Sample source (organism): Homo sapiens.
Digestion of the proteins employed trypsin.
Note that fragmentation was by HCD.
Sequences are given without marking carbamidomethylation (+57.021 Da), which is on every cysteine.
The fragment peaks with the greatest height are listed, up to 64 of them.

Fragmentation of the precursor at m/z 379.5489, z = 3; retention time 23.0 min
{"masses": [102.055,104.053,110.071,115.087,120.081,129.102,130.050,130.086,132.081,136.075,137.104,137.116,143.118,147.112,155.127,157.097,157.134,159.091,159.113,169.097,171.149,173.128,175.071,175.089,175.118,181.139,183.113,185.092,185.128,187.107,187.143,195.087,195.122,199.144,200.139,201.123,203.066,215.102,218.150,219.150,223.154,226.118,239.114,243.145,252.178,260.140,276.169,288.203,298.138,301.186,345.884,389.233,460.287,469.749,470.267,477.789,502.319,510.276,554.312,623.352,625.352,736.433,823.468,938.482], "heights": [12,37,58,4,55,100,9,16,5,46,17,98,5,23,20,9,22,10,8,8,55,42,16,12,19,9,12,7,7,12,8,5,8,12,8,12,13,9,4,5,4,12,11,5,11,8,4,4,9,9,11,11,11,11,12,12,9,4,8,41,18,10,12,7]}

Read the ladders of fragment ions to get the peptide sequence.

Neutral precursor mass: 1135.625 Da, from m/z 379.5489 at charge 3+.

Take water plus a proton (19.018) as the start and read the y series from the C-terminus:
y1 147.112: +128.094 = K
y2 218.150: +71.038 = A
y4 460.287: +242.137 = a gap that could be E + L/I, or K + N
y5 623.352: +163.065 = Y
y6 736.433: +113.081 = L/I
y7 823.468: +87.035 = S
y8 938.482: +115.014 = D
Delta mass, final y ion to intact peptide (MH+): 198.15 = perhaps V + V

Reading, N- to C-terminus: <gap 198.15>DSLY<gap 242.137>AK (unresolved stretches are given as masses). Read L as L or I.

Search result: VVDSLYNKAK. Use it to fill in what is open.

198.15 = VV (calculated 198.137)
242.137 = NK (calculated 242.138)
Its calculated mass is 1135.624 Da, and the precursor gives 1135.625.

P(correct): 0.99
Assigned peaks:
147.11: y1
218.15: y2
460.29: y4
623.35: y5
736.43: y6
823.47: y7
938.48: y8
469.75: y8^2
199.14: b2
129.10: y1-H2O
130.09: y1-NH3
200.14: y2-H2O
201.12: y2-NH3
510.28: y9-H2O^2
171.15: a2
136.08: Y immonium